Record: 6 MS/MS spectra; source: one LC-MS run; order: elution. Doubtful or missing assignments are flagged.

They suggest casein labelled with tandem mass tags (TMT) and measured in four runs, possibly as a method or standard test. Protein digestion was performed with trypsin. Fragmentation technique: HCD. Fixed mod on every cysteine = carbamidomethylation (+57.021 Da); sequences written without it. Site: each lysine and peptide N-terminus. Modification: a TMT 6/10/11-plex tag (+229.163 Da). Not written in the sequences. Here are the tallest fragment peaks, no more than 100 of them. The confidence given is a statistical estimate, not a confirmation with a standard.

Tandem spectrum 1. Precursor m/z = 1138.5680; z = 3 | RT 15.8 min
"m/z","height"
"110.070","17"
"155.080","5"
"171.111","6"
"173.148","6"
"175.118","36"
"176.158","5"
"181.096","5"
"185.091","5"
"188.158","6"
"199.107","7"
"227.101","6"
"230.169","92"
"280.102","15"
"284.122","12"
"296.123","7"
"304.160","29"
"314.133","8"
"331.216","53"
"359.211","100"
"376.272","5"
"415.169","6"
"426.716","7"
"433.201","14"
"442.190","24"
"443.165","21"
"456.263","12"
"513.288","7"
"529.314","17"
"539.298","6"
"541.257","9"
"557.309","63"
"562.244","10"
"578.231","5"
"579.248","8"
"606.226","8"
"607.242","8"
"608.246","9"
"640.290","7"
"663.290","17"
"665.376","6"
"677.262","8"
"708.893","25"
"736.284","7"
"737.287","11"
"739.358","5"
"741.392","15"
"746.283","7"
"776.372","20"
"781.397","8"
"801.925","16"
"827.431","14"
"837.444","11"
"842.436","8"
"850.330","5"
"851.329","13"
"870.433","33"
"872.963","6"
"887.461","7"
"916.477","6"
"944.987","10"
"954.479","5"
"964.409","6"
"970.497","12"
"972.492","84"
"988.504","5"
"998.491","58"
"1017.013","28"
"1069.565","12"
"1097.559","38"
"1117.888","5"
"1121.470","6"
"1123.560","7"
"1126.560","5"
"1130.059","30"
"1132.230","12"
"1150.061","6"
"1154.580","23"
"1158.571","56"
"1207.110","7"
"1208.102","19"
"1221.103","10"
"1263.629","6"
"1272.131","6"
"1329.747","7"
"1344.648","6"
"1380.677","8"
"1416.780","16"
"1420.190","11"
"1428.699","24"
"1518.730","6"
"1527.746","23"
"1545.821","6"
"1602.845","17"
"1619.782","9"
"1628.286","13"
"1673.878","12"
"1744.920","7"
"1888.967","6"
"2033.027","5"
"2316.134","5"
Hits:
- EPTPSEQVGPEGSGSAAGESKPVLTEEER via the M+1 peak: 99%
Modifications: only the fixed ones
Residues the ladder does not order: P4-S5, P10-E11, P22-V23
What each peak is:
  155.080 internal GP
  171.111 internal PT-CO
  175.118 y1
  181.096 internal PT-H2O
  185.091 internal PS
  199.107 internal PT
  227.101 internal PE
  230.169 intact tag
  284.122 internal GPE
  296.123 internal PSE-H2O
  304.160 y2
  314.133 internal PSE
  331.216 a1
  359.211 b1
  433.201 y3
  442.190 internal PSEQ
  456.263 b2
  529.314 a3
  539.298 b3-H2O
  541.257 internal PSEQV
  557.309 b3
  562.244 y4
  640.290 internal PTPSEQ
  663.290 y5
  665.376 y9 2+
  708.893 y10 2+
  741.392 b5
  776.372 y6
  801.925 y12 2+
  837.444 y13 2+
  842.436 a6
  870.433 b6
  872.963 y14 2+
  916.477 y15 2+
  944.987 y16 2+
  954.479 y8-H2O
  970.497 a7
  972.492 y8
  988.504 y17 2+
  998.491 b7
  1017.013 y18 2+
  1069.565 a8
  1097.559 b8
  1130.059 y20 2+
  1132.230 precursor-H2O 3+
  1150.061 y21-NH3 2+
  1154.580 b9
  1158.571 y21 2+
  1208.102 y22 2+
  1221.103 b21 2+
  1263.629 y23-NH3 2+
  1272.131 y23 2+
  1329.747 y9
  1380.677 b11
  1416.780 y10
  1420.190 y26-NH3 2+
  1428.699 y26 2+
  1518.730 y28-H2O 2+
  1527.746 y28 2+
  1545.821 y11
  1602.845 y12
  1619.782 b28 2+
  1673.878 y13
  1744.920 y14
  1888.967 y16
  2033.027 y18
  2316.134 y21

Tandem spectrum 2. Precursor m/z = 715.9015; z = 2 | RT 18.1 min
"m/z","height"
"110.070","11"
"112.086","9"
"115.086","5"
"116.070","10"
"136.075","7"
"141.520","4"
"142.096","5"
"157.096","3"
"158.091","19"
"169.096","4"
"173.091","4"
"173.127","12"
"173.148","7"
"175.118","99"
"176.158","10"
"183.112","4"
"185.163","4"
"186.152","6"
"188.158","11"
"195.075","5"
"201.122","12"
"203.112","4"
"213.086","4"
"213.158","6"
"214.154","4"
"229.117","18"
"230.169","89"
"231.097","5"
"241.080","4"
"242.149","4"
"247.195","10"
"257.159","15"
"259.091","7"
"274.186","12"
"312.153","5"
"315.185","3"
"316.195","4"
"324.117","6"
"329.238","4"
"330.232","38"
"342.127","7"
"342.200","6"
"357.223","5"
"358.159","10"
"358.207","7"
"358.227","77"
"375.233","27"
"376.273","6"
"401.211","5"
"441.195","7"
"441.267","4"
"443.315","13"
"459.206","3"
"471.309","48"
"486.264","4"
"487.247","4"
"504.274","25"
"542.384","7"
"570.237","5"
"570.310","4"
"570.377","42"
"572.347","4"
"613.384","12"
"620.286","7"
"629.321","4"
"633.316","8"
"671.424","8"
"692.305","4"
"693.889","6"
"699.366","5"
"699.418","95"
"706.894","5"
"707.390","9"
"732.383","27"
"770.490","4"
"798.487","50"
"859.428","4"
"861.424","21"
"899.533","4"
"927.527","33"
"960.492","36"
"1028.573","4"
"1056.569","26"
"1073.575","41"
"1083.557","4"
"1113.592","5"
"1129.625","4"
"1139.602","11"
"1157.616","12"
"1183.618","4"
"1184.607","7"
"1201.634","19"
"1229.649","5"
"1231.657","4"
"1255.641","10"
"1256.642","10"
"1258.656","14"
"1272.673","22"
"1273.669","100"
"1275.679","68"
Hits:
- QLVEVEETVR: 99%
Modifications: only the fixed ones
Residues the ladder does not order: none
What each peak is:
  112.086 imm R-NH3
  158.091 y1-NH3
  173.127 internal TV-CO
  175.118 y1
  183.112 internal TV-H2O
  185.163 internal LV-CO
  201.122 internal TV
  213.086 internal ET-H2O
  213.158 internal LV
  229.117 internal VE
  230.169 intact tag
  231.097 internal ET
  241.080 internal EE-H2O
  257.159 y2-NH3
  259.091 internal EE
  274.186 y2
  330.232 a1
  342.200 internal LVE
  357.223 y3-H2O
  358.159 internal EVE
  358.207 y3-NH3
  358.227 b1
  375.233 y3
  441.267 internal LVEV
  443.315 a2
  459.206 internal VEET
  471.309 b2
  486.264 y4-H2O
  487.247 y4-NH3
  504.274 y4
  542.384 a3
  570.377 b3
  633.316 y5
  671.424 a4
  699.418 b4
  706.894 precursor-H2O 2+
  707.390 precursor-NH3 2+
  732.383 y6
  770.490 a5
  798.487 b5
  861.424 y7
  899.533 a6
  927.527 b6
  960.492 y8
  1028.573 a7
  1056.569 b7
  1073.575 y9
  1129.625 a8
  1139.602 b8-H2O
  1157.616 b8

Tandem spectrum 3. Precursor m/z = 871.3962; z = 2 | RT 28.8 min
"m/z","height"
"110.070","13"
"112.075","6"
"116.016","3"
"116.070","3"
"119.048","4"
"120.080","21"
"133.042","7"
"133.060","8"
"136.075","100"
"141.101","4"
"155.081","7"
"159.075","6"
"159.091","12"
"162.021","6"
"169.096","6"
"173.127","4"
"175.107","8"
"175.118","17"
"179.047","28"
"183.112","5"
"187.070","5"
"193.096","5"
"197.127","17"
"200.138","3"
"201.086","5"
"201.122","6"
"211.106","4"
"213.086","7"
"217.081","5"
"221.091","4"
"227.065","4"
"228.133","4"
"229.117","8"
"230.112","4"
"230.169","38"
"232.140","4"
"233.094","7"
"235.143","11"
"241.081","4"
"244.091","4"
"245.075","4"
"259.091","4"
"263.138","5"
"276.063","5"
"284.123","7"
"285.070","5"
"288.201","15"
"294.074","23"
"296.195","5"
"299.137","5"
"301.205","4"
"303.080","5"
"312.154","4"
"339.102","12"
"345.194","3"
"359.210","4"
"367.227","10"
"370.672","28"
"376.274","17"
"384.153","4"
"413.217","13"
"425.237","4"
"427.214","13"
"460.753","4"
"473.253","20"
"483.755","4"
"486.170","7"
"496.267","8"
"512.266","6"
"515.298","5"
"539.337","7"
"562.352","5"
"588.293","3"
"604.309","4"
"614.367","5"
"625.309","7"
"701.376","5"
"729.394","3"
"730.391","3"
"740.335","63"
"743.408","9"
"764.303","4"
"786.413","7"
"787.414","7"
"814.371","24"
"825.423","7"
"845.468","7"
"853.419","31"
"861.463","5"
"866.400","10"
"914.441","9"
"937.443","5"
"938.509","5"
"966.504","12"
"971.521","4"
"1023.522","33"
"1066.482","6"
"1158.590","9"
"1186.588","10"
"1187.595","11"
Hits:
- HEEDLLGYYVDC: 99%
Modifications: only the fixed ones
Residues the ladder does not order: Y9-V10
What each peak is:
  110.070 imm H
  133.042 imm C(cam)
  136.075 imm Y
  179.047 y1
  230.169 intact tag
  276.063 y2-H2O
  294.074 y2
  367.227 b1
  384.153 internal GYY
  483.755 b6 2+
  496.267 b2
  512.266 b7 2+
  625.309 b3
  740.335 b4
  825.423 a5
  853.419 b5
  938.509 a6
  966.504 b6
  1023.522 b7
  1158.590 a8
  1186.588 b8
  1187.595 b8 13C

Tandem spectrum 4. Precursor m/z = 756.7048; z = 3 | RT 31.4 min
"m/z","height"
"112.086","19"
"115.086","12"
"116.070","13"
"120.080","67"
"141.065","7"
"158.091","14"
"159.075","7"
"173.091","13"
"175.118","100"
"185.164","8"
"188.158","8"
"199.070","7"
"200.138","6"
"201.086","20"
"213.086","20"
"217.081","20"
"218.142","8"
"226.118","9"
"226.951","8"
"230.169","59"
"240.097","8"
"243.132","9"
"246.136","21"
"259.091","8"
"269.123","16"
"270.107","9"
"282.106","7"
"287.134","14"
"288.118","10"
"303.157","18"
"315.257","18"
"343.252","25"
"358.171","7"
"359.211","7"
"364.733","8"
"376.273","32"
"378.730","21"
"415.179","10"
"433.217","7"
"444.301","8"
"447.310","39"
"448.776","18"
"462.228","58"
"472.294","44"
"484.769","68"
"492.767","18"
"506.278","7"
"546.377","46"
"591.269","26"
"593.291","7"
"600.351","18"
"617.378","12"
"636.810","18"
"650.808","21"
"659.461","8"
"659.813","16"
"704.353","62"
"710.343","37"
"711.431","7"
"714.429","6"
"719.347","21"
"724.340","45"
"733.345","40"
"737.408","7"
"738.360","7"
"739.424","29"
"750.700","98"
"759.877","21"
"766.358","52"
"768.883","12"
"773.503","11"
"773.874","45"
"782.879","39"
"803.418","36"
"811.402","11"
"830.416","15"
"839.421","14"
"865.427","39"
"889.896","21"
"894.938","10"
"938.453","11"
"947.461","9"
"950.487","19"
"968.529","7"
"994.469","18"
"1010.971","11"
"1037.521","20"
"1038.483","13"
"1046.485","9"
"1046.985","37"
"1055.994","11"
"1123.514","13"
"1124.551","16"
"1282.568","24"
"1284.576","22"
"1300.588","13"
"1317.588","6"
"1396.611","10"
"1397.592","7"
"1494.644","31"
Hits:
- IEQRP[Oxidation]DCSSFVIESAER: 70%
- other: 30%
What each peak is:
  112.086 imm R-NH3
  120.080 imm F
  141.065 internal SA-H2O
  158.091 y1-NH3
  159.075 internal SA
  173.091 internal AE-CO
  175.118 y1
  199.070 internal ES-H2O
  201.086 internal AE
  217.081 internal ES
  230.169 intact tag
  243.132 internal IE
  270.107 internal ESA-H2O
  287.134 y2-NH3
  288.118 internal ESA
  315.257 a1
  343.252 b1
  358.171 y3-NH3
  378.730 b4 2+
  444.301 a2
  462.228 y4
  472.294 b2
  492.767 b6 2+
  591.269 y5
  600.351 b3
  650.808 b9-H2O 2+
  659.813 b9 2+
  704.353 y6
  724.340 b10-H2O 2+
  733.345 b10 2+
  739.424 b4-NH3
  750.700 precursor-H2O 3+
  773.874 b11-H2O 2+
  782.879 b11 2+
  803.418 y7
  830.416 b12-H2O 2+
  839.421 b12 2+
  889.896 y15-H2O 2+
  894.938 b13-H2O 2+
  938.453 b14-H2O 2+
  947.461 b14 2+
  950.487 y8
  1037.521 y9
  1038.483 b16-H2O 2+
  1124.551 y10
  1284.576 y11
  1494.644 y13-H2O

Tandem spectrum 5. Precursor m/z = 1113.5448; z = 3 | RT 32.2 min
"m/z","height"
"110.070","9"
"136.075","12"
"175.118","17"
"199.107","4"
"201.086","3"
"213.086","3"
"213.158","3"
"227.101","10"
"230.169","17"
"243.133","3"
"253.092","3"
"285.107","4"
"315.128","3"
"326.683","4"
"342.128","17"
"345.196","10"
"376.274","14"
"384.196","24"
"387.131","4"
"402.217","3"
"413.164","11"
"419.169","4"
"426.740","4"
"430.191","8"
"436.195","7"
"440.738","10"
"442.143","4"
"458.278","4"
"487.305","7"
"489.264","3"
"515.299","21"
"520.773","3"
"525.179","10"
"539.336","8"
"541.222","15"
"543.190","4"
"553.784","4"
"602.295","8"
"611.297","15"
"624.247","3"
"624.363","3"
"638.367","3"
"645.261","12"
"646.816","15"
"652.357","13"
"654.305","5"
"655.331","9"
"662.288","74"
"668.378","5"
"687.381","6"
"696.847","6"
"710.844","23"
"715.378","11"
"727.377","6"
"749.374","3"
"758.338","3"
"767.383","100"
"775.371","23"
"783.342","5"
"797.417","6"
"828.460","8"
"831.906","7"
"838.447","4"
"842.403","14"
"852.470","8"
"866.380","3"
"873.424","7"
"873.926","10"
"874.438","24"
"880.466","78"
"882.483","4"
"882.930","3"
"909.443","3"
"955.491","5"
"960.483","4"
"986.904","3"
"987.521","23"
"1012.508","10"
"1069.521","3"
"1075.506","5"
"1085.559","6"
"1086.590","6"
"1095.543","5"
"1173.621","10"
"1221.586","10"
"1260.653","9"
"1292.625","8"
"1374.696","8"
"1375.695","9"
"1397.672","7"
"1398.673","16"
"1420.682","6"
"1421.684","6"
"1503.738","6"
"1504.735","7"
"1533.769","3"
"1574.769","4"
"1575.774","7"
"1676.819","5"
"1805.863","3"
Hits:
- DGIHDIPEDAQLETAENSSVIVIPECTR via the M+1 peak: 98%
Modifications: only the fixed ones
Residues the ladder does not order: P24-E25, C26-T27
What each peak is:
  110.070 imm H
  175.118 y1
  199.107 internal PE-CO
  201.086 internal AE
  213.158 internal VI
  227.101 internal PE
  230.169 intact tag
  243.133 internal LE
  253.092 internal HD
  315.128 internal DAQ
  326.683 b4 2+
  342.128 internal PED
  345.196 b1
  384.196 b5 2+
  387.131 internal PEC
  402.217 b2
  413.164 internal PEDA
  419.169 y3-NH3
  436.195 y3
  440.738 b6 2+
  487.305 a3
  489.264 b7 2+
  515.299 b3
  541.222 internal PEDAQ
  553.784 b8 2+
  602.295 b9-H2O 2+
  611.297 b9 2+
  624.363 a4
  645.261 y5-NH3
  646.816 b10 2+
  652.357 b4
  654.305 internal PEDAQL
  662.288 y5
  710.844 b11 2+
  749.374 b5-H2O
  758.338 y6-NH3
  767.383 b5
  775.371 y6
  831.906 b13 2+
  852.470 a6
  873.424 b14-H2O 2+
  873.926 b14-H2O 2+ 13C
  874.438 y7
  880.466 b6
  909.443 b15-NH3 2+
  987.521 y8
  1086.590 y9
  1173.621 y10
  1221.586 b9
  1260.653 y11
  1292.625 b10
  1374.696 y12
  1375.695 y12 13C
  1420.682 b11
  1421.684 b11 13C
  1503.738 y13
  1504.735 y13 13C
  1533.769 b12
  1574.769 y14
  1575.774 y14 13C

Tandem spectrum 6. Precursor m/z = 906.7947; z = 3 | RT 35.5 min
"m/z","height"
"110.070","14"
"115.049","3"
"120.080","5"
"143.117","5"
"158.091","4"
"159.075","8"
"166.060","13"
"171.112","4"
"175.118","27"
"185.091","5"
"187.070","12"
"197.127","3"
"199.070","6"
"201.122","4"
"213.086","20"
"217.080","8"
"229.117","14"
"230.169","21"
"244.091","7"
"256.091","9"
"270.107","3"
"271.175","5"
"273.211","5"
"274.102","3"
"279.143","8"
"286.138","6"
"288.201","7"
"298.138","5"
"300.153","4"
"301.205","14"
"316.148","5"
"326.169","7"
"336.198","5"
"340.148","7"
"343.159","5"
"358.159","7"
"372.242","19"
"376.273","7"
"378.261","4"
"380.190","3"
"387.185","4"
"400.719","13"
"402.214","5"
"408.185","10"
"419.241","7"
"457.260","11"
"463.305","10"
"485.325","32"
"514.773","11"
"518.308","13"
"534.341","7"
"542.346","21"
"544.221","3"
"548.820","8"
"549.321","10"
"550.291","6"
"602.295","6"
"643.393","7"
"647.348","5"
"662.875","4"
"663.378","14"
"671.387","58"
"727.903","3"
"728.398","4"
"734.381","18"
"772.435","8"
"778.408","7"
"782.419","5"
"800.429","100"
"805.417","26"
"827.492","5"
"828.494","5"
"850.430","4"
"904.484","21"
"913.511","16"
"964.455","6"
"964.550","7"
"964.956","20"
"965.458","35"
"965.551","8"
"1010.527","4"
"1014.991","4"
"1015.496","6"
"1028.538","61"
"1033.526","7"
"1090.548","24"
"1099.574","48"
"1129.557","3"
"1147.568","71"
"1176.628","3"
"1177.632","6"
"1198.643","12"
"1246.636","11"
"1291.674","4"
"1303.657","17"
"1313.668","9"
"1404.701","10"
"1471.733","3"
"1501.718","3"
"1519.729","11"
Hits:
- AALGEELDAVDTGVGGEVASEVMLR via the M+1 peak: 99%
Modifications: only the fixed ones
Residues the ladder does not order: none
What each peak is:
  115.049 internal GG
  143.117 internal LG-CO
  158.091 y1-NH3
  159.075 internal TG
  171.112 internal LG
  175.118 y1
  187.070 internal GE
  199.070 internal DT-H2O
  201.122 internal LD-CO
  217.080 internal DT
  229.117 internal LD
  230.169 intact tag
  244.091 internal GGE
  256.091 internal DTG-H2O
  271.175 y2-NH3
  273.211 a1
  274.102 internal DTG
  286.138 internal DAV
  288.201 y2
  298.138 internal VDT-H2O
  300.153 internal LGE
  301.205 b1
  316.148 internal VDT
  340.148 internal ELD-H2O
  343.159 internal VGGE
  358.159 internal ELD
  372.242 b2
  387.185 internal AVDT
  402.214 y3-NH3
  419.241 y3
  485.325 b3
  518.308 y4
  542.346 b4
  643.393 a5
  647.348 y5
  671.387 b5
  734.381 y6
  772.435 a6
  782.419 b6-H2O
  800.429 b6
  805.417 y7
  904.484 y8
  913.511 b7
  1010.527 b8-H2O
  1014.991 y20-H2O 2+
  1015.496 y20-H2O 2+ 13C
  1028.538 b8
  1033.526 y9
  1090.548 y10
  1099.574 b9
  1129.557 y11-H2O
  1147.568 y11
  1198.643 b10
  1246.636 y12
  1303.657 y13
  1313.668 b11
  1404.701 y14
  1471.733 b13
  1501.718 y15-H2O
  1519.729 y15